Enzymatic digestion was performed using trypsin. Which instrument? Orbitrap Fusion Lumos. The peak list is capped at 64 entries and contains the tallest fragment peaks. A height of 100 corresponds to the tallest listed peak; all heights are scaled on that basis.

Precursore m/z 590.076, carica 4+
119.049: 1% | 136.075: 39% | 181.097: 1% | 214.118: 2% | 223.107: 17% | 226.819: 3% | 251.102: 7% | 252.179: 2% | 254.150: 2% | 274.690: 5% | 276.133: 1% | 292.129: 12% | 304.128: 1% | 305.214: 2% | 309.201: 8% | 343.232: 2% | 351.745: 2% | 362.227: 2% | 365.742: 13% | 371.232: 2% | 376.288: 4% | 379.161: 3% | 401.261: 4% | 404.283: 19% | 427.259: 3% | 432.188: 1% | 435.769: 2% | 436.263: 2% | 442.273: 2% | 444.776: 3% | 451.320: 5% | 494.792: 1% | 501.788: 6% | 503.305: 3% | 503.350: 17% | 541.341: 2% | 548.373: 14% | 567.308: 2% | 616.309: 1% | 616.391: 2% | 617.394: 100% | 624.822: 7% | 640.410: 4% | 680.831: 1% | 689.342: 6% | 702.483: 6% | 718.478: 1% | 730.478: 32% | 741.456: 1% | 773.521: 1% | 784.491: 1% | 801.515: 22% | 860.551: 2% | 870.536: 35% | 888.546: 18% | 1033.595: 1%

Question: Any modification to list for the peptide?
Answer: Reportable modification: yes; a TMTpro tag on the N-terminus and a TMTpro tag on K15.

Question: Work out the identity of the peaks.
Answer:
451.320	y1 +K[+304.2071]
548.373	y2 +P
274.690	y2²⁺
718.478	y4 +GL
442.273	b1 +[+304.2071]-H
541.341	b2 +V
640.410	b3 +V
741.456	b4 +T
371.232	b4²⁺
501.788	b6²⁺ +FN
567.308	b7²⁺ +M
624.822	b8²⁺ +D
689.342	b9²⁺ +E
362.227	b4-H2O²⁺
616.309	b8-NH3²⁺
680.831	b9-NH3²⁺
136.075	imm. Y
305.214	intact tag

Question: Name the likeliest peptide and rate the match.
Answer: [+304.2071]-HVVTFNMDEYVGLPK[+304.2071], confident, 99%

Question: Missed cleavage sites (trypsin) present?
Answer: No.

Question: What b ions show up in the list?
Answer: b1, b2, b3, b4, b6, b7, b8 and b9.

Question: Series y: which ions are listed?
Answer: y1, y2 and y4.

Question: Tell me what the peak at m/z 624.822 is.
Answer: The annotation at m/z 624.822 is b8²⁺, which stands for the first 8 residues (HVVTFNMD), charge 2+.